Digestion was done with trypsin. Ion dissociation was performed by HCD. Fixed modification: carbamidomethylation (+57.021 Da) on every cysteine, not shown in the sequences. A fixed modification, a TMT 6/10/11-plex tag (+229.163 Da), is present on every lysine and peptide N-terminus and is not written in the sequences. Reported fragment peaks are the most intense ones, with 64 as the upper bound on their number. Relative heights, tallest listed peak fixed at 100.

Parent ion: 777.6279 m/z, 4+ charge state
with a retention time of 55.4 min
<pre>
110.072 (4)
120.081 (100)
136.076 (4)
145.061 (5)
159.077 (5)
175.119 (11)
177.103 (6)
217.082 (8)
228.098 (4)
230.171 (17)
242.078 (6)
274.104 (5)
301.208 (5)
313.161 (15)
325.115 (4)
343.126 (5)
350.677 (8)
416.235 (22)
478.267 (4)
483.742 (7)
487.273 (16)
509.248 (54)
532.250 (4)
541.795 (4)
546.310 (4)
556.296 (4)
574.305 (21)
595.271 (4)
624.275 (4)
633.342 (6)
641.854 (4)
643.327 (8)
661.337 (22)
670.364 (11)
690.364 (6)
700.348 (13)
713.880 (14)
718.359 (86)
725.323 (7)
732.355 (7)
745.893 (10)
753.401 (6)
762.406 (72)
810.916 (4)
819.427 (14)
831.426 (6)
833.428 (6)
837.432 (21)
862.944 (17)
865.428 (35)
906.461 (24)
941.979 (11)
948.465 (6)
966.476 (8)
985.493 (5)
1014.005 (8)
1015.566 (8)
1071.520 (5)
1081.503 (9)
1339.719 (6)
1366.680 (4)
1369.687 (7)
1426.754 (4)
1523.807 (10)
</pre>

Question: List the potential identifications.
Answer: ADASSGFTDGSASSNPSGSLKTDGNYR (very high, 99%)

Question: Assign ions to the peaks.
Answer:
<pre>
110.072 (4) ?
120.081 (100) imm(F)
136.076 (4) imm(Y)
145.061 (5) int SG
159.077 (5) int AS
175.119 (11) y1
177.103 (6) ?
217.082 (8) int TD
228.098 (4) ?
230.171 (17) whole tag
242.078 (6) ?
274.104 (5) int DAS
301.208 (5) b1
313.161 (15) ?
325.115 (4) ?
343.126 (5) ?
350.677 (8) ?
416.235 (22) b2
478.267 (4) ?
483.742 (7) ?
487.273 (16) b3
509.248 (54) y4
532.250 (4) ?
541.795 (4) y7^2
546.310 (4) a4
556.296 (4) b4-H2O
574.305 (21) b4
595.271 (4) ?
624.275 (4) y5
633.342 (6) y9-NH3^2
641.854 (4) y9^2
643.327 (8) b5-H2O
661.337 (22) b5
670.364 (11) y10^2
690.364 (6) a6
700.348 (13) b6-H2O
713.880 (14) y11^2
718.359 (86) b6
725.323 (7) y6
732.355 (7) ?
745.893 (10) ?
753.401 (6) y12-H2O^2
762.406 (72) y12^2
810.916 (4) y13-NH3^2
819.427 (14) y13^2
831.426 (6) ?
833.428 (6) ?
837.432 (21) a7
862.944 (17) y14^2
865.428 (35) b7
906.461 (24) y15^2
941.979 (11) y16^2
948.465 (6) b8-H2O
966.476 (8) b8
985.493 (5) y17^2
1014.005 (8) y18^2
1015.566 (8) ?
1071.520 (5) y19^2
1081.503 (9) b9
1339.719 (6) y10
1366.680 (4) ?
1369.687 (7) ?
1426.754 (4) y11
1523.807 (10) y12
</pre>

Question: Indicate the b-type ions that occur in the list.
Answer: b1, b2, b3, b4, b5, b6, b7, b8 and b9.